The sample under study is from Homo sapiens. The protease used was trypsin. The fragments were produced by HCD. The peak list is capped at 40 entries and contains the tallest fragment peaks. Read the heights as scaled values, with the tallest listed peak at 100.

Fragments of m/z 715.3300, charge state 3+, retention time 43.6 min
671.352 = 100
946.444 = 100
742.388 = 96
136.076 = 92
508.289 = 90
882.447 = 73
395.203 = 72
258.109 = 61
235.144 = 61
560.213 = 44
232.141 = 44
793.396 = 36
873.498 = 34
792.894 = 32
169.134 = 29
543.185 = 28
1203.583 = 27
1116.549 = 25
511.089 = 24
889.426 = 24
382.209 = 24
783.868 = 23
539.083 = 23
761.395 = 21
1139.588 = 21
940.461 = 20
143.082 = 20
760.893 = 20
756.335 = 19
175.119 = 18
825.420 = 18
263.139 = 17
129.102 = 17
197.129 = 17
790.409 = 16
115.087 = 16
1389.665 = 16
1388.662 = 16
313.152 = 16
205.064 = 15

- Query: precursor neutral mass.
  It is 2142.968 Da, since (m/z − 1.00728) × 3 gives that value.

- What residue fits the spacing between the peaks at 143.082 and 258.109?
  The residue mass of aspartate (D) is 115.027, which matches the gap of 115.027.

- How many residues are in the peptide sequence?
  It contains 21 residues.

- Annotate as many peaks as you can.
  115.087: a2, 136.076: imm. Y, 143.082: b2, 169.134: internal-PV-CO, 175.119: y1, 197.129: internal-PV, 205.064: internal-GM[Oxidation], 232.141: y2, 258.109: b3, 382.209: internal-PVGQ, 395.203: y3, 508.289: y4, 543.185: b6-NH3, 560.213: b6, 671.352: y5, 742.388: y6, 756.335: b8, 760.893: y15-CH4SO 2+, 761.395: y15-CH4SO 2+ isotope, 792.894: y15 2+, 793.396: y15 2+ isotope, 825.420: y7-CH4SO, 882.447: y8-CH4SO, 889.426: y7, 946.444: y8, 1116.549: y10, 1139.588: y11-CH4SO, 1203.583: y11, 1388.662: y13, 1389.665: y13 isotope

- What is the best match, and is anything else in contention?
  AADMGNPVGQSGLGM[Oxidation]AYLYGR
Probability: 90%
Could also be: none in contention